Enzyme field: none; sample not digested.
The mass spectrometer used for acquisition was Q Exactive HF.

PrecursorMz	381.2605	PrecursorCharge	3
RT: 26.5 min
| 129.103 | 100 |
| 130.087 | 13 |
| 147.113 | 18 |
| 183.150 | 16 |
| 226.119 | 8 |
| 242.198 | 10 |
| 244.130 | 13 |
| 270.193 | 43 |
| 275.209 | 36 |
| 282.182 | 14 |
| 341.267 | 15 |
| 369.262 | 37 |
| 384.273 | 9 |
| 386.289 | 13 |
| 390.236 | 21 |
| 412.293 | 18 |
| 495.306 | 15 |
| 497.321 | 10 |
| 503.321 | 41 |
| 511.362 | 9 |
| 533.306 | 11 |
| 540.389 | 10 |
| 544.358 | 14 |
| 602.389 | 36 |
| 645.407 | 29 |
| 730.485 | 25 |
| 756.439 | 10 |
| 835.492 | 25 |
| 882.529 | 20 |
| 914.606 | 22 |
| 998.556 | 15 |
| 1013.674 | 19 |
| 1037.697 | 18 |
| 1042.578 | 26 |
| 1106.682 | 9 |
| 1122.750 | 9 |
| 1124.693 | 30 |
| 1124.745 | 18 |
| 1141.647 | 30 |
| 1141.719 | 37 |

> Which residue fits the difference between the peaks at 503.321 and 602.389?
The residue matching the gap of 99.068 is valine (V), residue mass 99.068.

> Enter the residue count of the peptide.
10 residues long.

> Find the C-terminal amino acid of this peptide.
Lysine, K.

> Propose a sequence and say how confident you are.
KVAIKVIDKK, firm

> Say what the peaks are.
129.103 (y_1-18) | 130.087 (y_1-17) | 147.113 (y_1) | 275.209 (y_2) | 282.182 (b_3-17) | 390.236 (y_3) | 412.293 (b_4) | 503.321 (y_4) | 540.389 (b_5) | 602.389 (y_5) | 730.485 (y_6) | 914.606 (y_8) | 1013.674 (y_9)

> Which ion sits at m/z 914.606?
You are looking at y_8 at m/z 914.606, which corresponds to the last 8 residues (AIKVIDKK), charge 1+.